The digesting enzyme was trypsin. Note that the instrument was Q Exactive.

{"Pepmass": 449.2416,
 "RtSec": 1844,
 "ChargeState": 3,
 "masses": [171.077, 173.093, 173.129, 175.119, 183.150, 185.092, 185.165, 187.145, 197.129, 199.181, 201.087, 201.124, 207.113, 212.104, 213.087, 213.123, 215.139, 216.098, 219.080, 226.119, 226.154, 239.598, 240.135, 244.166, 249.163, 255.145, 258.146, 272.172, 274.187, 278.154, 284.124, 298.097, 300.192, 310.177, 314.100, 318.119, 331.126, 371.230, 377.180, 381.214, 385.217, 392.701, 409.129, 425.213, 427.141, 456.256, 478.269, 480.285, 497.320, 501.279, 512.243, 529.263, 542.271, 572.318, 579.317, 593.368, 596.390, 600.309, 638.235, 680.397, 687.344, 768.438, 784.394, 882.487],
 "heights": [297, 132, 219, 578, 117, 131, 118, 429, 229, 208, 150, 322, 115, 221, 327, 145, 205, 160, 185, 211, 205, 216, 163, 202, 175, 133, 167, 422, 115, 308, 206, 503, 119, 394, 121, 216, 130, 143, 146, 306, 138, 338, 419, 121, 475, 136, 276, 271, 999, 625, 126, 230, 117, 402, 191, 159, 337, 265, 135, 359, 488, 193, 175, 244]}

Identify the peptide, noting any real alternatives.
KEAAEHSLVAYK 90%

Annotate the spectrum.
310.18 [y2]; 680.40 [y6]; 381.21 [y3]; 480.29 [y4]; 600.31 [b11^2]; 529.26 [b5]; 258.15 [b2]; 240.14 [b2-18]; 593.37 [y5]; 377.18 [b7^2]; 425.21 [b8-17^2]

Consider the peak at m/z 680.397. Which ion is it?
The identity of the m/z 680.397 peak is y6: the last 6 residues (SLVAYK), charge 1+.

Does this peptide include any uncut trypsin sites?
1: after K1.

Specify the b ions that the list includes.
b2, b5, b7 and b11.